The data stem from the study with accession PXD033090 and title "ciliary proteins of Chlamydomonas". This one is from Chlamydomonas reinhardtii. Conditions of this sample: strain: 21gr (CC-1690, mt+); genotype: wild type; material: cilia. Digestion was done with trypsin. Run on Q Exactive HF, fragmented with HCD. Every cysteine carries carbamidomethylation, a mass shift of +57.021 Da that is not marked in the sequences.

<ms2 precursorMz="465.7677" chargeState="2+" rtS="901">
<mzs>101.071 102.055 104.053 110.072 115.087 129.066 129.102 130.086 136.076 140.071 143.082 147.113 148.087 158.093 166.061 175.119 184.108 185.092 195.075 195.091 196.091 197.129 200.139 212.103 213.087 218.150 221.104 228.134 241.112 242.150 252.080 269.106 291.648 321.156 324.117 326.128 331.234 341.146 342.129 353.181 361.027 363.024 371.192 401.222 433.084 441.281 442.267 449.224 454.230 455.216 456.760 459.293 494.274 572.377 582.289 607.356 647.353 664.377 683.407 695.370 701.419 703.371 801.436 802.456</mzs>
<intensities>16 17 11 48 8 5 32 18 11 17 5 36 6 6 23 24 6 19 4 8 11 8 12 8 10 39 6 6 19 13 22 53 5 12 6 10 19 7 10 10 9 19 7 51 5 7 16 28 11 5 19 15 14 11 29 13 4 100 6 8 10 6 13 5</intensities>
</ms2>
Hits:
  QTEIQIAK [99%]
PTMs: none
Chemical formula: C40H71N11O14
Calculated monoisotopic mass: 929.5182 Da
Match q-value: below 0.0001
Precursor neutral mass: 929.521 Da
Residues whose order the peaks leave open: Q1-T2
Assigned peaks:
- y1, 147.113
- y2, 218.150
- y3, 331.234
- y4, 459.293
- y5, 572.377
- y6, 701.419
- y1-H2O, 129.102
- y1-NH3, 130.086
- y2-H2O, 200.139
- y4-H2O, 441.281
- y4-NH3, 442.267
- y6-H2O, 683.407
- b2-H2O, 212.103
- b2-NH3, 213.087
- b3-H2O, 341.146
- b3-NH3, 342.129
- b4-H2O, 454.230
- b4-NH3, 455.216
- b5-H2O, 582.289
- b6-H2O, 695.370
- a1, 101.071
- prec-H2O²⁺, 456.760
- internal EIQ-H2O, 353.181
- internal EIQ, 371.192
- immonium E, 102.055
Probably mixed in: MHGLGVYR/2 at m/z 466.74, with y1 175.119, b2 269.106, b3 326.128, y4 494.274, y5 607.356, y6 664.377, y7 801.436